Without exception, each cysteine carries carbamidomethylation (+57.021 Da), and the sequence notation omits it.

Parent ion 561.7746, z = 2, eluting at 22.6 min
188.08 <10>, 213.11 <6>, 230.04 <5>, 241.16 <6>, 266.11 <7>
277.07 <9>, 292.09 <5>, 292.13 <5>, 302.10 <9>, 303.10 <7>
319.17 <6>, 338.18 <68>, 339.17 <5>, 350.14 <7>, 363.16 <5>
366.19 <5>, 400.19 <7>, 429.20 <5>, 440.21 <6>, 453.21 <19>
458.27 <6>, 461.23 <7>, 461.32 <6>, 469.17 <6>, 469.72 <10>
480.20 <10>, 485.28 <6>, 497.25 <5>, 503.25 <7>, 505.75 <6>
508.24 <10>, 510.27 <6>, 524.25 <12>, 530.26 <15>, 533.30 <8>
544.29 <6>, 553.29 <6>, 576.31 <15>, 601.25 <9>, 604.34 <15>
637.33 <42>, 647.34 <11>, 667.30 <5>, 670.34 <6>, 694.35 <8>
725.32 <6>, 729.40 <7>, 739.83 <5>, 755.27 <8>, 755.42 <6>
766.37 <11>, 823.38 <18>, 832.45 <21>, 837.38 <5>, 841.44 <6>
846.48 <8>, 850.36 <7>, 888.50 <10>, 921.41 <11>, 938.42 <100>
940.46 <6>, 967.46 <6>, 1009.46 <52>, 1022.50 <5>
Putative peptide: IAN(deam)GELADYR
How sure: highly likely
Elemental formula: C48H75N13O18
Monoisotopic mass: 1121.5353 Da
Cleavages seen: 7 of 9
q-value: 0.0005
Protein match: DgoK, 2-dehydro-3-deoxygalactonokinase (dgoK, Q579F6)
Location: 156-165
Precursor neutral mass: 1121.535 Da
Order taken from the database: N3-G4, Y9-R10
Peak identities: N(deam)GE internal 302.10, y5^2+ 319.17, y2 338.18, b4-18 339.17, ELAD internal 429.20, y3 453.21, y8^2+ 469.72, y4 524.25, y5 637.33, b7 670.34, y6 766.37, y8-17 921.41, y8 938.42, y9 1009.46

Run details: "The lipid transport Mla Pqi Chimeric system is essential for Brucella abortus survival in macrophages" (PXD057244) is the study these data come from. The material is from Brucella abortus. Sample conditions: material: cell lysate; extract: Strep-tag affinity pull-down of MpcA (MagStrep XT beads). Proteolytic enzyme: trypsin. Instrument of acquisition: timsTOF Pro.